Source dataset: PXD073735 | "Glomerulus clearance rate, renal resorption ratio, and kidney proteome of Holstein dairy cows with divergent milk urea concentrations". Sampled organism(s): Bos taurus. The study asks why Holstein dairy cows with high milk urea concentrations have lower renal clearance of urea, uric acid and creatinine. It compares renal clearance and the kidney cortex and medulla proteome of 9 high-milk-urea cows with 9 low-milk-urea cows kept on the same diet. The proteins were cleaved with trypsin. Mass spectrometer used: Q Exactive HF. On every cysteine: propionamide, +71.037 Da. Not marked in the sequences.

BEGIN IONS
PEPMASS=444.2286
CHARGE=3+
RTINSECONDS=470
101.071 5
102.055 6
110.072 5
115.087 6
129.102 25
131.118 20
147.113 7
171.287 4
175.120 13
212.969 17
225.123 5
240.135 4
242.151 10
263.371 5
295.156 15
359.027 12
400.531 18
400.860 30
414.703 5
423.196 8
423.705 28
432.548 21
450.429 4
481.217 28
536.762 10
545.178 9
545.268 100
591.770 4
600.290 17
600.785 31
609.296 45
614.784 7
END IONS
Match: IQKDQEERER
Chance of being right: 0.99
Alternatives: none
Modified residues: none | Calculated monoisotopic mass: 1329.6637 Da | Precursor error: +0.2 ppm | Cleavages seen: 6 of 9 | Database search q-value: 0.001 | Taxon: Bos taurus | Observed mass: 1329.664 Da | Order not shown by the fragments: Q5-E6, E7-E9
Marked peaks:
175.120  y1+
295.156  y4++
423.705  y6++
481.217  y7++
545.268  y8++
609.296  y9++
242.151  b2+
414.703  y6-H2O++
536.762  y8-NH3++
600.290  y9-H2O++
600.785  y9-NH3++
225.123  b2-NH3+
101.071  imm(Q)
102.055  imm(E)